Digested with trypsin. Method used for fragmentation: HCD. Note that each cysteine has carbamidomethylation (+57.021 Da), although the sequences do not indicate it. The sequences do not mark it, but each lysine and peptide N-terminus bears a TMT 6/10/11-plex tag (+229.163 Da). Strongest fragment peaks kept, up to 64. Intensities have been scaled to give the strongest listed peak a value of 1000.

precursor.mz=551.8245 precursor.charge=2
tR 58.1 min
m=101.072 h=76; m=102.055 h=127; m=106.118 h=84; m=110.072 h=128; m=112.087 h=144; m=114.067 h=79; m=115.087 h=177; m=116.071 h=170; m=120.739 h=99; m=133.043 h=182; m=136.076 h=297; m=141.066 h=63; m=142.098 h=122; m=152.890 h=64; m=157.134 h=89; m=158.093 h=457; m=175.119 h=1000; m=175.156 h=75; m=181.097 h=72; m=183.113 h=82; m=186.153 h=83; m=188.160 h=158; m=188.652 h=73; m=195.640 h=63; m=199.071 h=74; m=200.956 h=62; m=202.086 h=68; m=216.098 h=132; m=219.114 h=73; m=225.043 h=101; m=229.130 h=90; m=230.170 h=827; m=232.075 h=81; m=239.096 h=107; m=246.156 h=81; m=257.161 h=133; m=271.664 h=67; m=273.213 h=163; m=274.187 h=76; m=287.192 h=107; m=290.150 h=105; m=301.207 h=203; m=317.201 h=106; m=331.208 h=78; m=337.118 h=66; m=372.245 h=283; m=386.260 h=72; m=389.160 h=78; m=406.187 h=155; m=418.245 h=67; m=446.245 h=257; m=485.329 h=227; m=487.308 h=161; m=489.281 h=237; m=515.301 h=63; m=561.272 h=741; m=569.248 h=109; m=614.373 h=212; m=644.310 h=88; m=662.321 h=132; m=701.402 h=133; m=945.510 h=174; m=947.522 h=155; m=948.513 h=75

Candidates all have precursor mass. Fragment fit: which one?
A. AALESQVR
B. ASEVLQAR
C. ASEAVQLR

A, that is, AALESQVR.

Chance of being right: 99%
Identified fragments: 101.072 is imm Q | 102.055 is imm E | 112.087 is imm R-NH3 | 158.093 is y1-NH3+ | 175.119 is y1+ | 230.170 is tag ion | 257.161 is y2-NH3+ | 273.213 is a1+ | 274.187 is y2+ | 301.207 is b1+ | 372.245 is b2+ | 485.329 is b3+ | 489.281 is y4+ | 614.373 is b4+ | 701.402 is b5+